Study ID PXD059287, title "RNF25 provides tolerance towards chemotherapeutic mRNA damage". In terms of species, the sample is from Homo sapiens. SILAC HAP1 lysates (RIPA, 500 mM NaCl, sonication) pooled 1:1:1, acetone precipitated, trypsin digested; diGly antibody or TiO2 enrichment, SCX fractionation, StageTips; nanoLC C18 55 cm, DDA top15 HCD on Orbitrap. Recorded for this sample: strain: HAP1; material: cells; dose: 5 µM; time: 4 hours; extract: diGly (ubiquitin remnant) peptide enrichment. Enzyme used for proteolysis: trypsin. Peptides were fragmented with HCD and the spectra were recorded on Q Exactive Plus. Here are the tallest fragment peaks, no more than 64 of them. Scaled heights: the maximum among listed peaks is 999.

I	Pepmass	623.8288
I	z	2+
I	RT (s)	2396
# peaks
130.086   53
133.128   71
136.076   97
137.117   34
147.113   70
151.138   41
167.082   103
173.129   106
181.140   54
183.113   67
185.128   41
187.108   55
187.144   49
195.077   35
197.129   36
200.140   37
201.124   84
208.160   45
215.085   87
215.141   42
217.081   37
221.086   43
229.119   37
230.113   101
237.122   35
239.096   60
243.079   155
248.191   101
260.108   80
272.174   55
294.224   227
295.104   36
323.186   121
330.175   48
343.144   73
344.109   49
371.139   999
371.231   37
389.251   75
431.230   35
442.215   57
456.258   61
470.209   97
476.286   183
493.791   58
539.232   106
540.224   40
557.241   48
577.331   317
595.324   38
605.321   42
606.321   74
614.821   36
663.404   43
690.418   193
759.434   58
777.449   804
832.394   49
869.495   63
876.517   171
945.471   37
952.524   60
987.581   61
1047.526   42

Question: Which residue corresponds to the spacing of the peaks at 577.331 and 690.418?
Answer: The spacing comes out at 113.087. That corresponds to leucine or isoleucine (L/I), residue mass 113.084.

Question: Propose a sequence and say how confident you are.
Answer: (-17.03)-QMQVSLTSK(+114.04)K (98%)

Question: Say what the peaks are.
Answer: 147.113 = y_1+ | 389.251 = y_2+ | 476.286 = y_3+ | 577.331 = y_4+ | 690.418 = y_5+ | 777.449 = y_6+ | 876.517 = y_7+ | 243.079 = b_2+ | 371.139 = b_3+ | 470.209 = b_4+ | 557.241 = b_5+ | 130.086 = y_1-NH3+ | 759.434 = y_6-H2O+ | 493.791 = y_8-H2O++ | 539.232 = b_5-H2O+ | 215.085 = a_2+ | 343.144 = a_3+ | 442.215 = a_4+ | 614.821 = precursor-H2O++ | 173.129 = int SL-CO | 183.113 = int SL-H2O | 187.108 = int VS | 187.144 = int LT-CO | 197.129 = int LT-H2O | 201.124 = int SL | 215.141 = int LT | 260.108 = int MQ

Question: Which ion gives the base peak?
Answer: The ion b_3+ gives the peak at m/z 371.139; it corresponds to the first 3 residues (QMQ), charge 1+.